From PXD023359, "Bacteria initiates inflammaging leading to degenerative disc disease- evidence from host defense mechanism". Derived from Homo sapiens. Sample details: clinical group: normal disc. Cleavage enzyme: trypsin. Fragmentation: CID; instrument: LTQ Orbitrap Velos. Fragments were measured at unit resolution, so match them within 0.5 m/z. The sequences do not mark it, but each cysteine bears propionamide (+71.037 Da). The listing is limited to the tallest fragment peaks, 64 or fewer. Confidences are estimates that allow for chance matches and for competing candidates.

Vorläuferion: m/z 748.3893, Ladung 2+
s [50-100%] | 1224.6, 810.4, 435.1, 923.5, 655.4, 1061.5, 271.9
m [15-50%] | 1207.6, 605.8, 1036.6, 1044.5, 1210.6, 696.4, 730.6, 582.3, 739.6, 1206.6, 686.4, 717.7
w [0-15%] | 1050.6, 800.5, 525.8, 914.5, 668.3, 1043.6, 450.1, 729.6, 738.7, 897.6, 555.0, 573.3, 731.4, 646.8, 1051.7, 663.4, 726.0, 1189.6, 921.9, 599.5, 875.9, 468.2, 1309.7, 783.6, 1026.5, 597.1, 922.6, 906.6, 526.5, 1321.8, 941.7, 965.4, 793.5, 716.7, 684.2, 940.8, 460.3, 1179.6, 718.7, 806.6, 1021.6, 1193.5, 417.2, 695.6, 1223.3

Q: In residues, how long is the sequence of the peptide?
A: A total of 12 residues.

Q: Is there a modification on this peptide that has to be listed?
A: No, none.

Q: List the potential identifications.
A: SVVCLLNNFYPR (99%)

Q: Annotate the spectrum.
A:
| m/z | ion |
|---|---|
| 435.1 | y3 |
| 582.3 | y4 |
| 696.4 | y5 |
| 810.4 | y6 |
| 923.5 | y7 |
| 1036.6 | y8 |
| 1210.6 | y9 |
| 605.8 | y9(2+) |
| 1309.7 | y10 |
| 655.4 | y10(2+) |
| 460.3 | b4 |
| 573.3 | b5 |
| 686.4 | b6 |
| 800.5 | b7 |
| 914.5 | b8 |
| 1061.5 | b9 |
| 1224.6 | b10 |
| 1321.8 | b11 |
| 417.2 | y3-18 |
| 793.5 | y6-17 |
| 1193.5 | y9-17 |
| 668.3 | b6-18 |
| 1043.6 | b9-18 |
| 1044.5 | b9-17 |
| 1206.6 | b10-18 |
| 1207.6 | b10-17 |
| 739.6 | precursor-18(2+) |

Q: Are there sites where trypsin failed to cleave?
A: No site was missed.

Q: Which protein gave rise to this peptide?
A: Immunoglobulin kappa constant (IGKC, P01834), residues 24 to 35; it is shared, with other genes numbering 1.

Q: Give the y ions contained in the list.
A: y3, y4, y5, y6, y7, y8, y9 and y10.